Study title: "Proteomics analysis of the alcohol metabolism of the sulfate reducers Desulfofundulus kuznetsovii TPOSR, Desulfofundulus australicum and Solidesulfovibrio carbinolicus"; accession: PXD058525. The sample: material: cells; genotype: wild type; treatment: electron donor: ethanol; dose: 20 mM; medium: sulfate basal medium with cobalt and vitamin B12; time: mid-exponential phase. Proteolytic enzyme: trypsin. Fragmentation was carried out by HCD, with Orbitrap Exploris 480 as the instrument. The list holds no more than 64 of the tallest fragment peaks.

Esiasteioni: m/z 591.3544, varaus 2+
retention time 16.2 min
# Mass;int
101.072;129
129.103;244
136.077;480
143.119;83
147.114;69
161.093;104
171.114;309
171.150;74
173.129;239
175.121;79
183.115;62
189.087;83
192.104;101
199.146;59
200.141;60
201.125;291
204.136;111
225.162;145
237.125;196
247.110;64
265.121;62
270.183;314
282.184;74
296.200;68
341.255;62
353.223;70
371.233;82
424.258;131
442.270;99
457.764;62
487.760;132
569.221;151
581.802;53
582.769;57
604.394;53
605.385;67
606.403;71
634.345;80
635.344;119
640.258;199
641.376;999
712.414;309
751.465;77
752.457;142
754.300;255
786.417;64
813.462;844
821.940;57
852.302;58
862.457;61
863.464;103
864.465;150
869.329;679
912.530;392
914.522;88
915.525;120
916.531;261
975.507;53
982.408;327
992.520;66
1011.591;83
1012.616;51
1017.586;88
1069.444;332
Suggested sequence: VAVVTAPAGAAVR, 90%
Mods: none
Elemental formula: C52H92N16O15
Calculated mass: 1180.6928 Da
Matched intensity: 33%
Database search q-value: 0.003
Source protein: Exodeoxyribonuclease 7 large subunit (xseA, A0A4P6I0X3)
Residues: 157-169
Marked peaks: 143.119 (a2); 171.114 (b2); 175.121 (y1); 270.183 (b3); 371.233 (int AVVT); 641.376 (y7); 712.414 (y8); 813.462 (y9); 912.530 (y10); 1011.591 (y11)